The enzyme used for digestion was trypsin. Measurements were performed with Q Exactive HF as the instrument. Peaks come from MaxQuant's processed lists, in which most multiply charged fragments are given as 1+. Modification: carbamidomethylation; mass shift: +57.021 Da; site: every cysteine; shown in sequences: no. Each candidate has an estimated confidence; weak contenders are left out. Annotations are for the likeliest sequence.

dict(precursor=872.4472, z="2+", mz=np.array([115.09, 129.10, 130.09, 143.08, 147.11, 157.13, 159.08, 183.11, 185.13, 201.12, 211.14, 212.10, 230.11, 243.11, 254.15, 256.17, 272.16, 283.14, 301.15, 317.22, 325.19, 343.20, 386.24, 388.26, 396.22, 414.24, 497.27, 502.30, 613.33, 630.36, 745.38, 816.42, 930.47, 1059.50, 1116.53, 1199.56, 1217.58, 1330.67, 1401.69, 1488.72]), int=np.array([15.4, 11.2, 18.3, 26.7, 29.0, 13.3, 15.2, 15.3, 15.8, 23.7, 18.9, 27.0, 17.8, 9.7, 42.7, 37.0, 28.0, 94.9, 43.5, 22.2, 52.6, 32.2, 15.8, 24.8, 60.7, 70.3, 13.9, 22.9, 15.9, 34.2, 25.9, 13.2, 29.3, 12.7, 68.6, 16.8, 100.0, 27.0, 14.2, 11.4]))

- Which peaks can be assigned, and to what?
  147.11 (y(1) +K), 317.22 (y(3) +GI), 388.26 (y(4) +A), 502.30 (y(5) +N), 630.36 (y(6) +Q), 745.38 (y(7) +D), 816.42 (y(8) +A), 930.47 (y(9) +N), 1059.50 (y(10) +E), 1116.53 (y(11) +G), 1217.58 (y(12) +T), 1330.67 (y(13) +L), 1401.69 (y(14) +A), 1488.72 (y(15) +S), 143.08 (b(2) +AA), 256.17 (b(3) +I), 343.20 (b(4) +S), 414.24 (b(5) +A), 129.10 (y(1)-H2O), 130.09 (y(1)-NH3), 613.33 (y(6)-NH3), 1199.56 (y(12)-H2O), 325.19 (b(4)-H2O), 396.22 (b(5)-H2O), 115.09 (a(2)), 386.24 (a(5)), 157.13 (AI-CO internal), 159.08 (SA internal), 183.11 (IS-H2O internal), 185.13 (AI internal), 201.12 (IS internal), 243.11 (QN internal), 254.15 (AIS-H2O internal), 272.16 (AIS internal)

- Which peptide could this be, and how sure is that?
  - AAISALTGENADQNAGIK: confident, 99%

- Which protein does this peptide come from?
  Chaperonin GroEL (groEL, Q0KDR7), residues 424 to 441.

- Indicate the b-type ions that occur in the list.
  b2, b3, b4 and b5.